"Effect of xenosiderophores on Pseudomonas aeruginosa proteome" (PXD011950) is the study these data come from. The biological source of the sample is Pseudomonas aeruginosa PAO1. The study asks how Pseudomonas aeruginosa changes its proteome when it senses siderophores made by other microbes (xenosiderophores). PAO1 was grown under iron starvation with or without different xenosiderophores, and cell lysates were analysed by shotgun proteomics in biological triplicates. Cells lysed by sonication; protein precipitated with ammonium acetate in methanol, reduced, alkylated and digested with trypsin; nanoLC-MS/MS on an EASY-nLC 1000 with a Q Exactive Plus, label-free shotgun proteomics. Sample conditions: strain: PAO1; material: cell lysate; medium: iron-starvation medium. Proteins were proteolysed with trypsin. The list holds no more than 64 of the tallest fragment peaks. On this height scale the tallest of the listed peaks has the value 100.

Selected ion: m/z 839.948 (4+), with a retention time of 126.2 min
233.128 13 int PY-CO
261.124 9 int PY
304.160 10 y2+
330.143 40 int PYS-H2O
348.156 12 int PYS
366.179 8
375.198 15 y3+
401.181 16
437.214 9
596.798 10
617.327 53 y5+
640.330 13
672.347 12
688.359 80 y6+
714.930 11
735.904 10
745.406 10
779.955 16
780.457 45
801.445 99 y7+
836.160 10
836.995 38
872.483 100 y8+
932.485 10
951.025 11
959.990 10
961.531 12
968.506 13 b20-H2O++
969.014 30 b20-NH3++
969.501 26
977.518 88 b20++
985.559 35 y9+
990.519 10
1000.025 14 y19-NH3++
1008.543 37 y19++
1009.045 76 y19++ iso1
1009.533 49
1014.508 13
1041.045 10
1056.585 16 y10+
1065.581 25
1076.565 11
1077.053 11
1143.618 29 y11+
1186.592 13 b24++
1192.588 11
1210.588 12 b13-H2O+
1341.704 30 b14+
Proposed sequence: KAGPALAAGC(+57.02)TMVLKPASQTPYSALALAELAER
Chance of being right: 90%
Modified residues: carbamidomethylation on C10; Formula: C147H246N40O45S2; Monoisotopic mass: 3355.7632 Da; Intensity explained: 66%; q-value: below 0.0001; Protein: Glutarate-semialdehyde dehydrogenase (davD, Q9I6M5); Protein's organism: Pseudomonas aeruginosa; Observed mass: 3355.763 Da